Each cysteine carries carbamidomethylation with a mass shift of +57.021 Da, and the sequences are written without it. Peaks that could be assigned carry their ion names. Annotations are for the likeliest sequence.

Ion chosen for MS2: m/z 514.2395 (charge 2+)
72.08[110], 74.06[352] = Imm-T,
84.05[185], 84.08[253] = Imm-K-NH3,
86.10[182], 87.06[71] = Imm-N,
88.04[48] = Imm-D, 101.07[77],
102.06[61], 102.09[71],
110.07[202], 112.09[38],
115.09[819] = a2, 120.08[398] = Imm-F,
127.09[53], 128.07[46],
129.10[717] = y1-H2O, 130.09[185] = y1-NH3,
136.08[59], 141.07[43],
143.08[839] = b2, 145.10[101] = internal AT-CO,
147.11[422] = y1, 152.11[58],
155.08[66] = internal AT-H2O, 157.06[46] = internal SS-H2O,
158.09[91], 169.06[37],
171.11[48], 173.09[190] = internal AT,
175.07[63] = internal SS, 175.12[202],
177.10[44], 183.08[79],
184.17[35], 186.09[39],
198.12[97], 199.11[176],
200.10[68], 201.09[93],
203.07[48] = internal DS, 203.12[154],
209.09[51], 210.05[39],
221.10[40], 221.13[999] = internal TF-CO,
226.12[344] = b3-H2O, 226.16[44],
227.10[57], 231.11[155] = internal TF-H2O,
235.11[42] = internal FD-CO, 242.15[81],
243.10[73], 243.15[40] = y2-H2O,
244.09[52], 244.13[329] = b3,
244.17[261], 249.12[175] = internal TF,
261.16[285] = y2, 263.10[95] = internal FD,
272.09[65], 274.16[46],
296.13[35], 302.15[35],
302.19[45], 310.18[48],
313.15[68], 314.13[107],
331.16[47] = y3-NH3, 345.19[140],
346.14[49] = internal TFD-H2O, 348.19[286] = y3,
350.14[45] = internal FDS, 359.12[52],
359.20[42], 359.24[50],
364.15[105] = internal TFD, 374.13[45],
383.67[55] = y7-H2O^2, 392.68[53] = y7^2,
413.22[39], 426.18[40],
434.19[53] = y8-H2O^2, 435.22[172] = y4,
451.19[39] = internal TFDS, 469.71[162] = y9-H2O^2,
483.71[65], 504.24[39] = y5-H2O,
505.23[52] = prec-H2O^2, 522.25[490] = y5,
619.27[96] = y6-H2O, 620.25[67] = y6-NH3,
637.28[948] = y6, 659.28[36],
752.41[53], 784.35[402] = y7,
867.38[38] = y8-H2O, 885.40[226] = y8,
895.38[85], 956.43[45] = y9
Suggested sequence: AATFDSSSNK [secure, 99%]
Modified residues: none | Chemical formula: C42H66N12O18 | Monoisotopic mass: 1026.4618 Da | Precursor error: +2.6 ppm | Matched intensity: 72% | Source protein: Probable voltage-dependent anion-selective channel (vdac-1, Q21752) | Protein positions: 154-163 | Taxon: Caenorhabditis elegans | Precursor neutral mass: 1026.464 Da | Termini: one end was not made by the enzyme | Order taken from the database: none

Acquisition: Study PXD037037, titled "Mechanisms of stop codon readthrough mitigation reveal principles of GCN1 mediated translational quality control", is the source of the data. The study's record names Caenorhabditis elegans and Homo sapiens. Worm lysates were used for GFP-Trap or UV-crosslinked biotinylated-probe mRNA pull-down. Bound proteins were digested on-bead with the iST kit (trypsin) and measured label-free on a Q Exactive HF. Digest: trypsin. MS/MS on Q Exactive HF, fragmentation by HCD.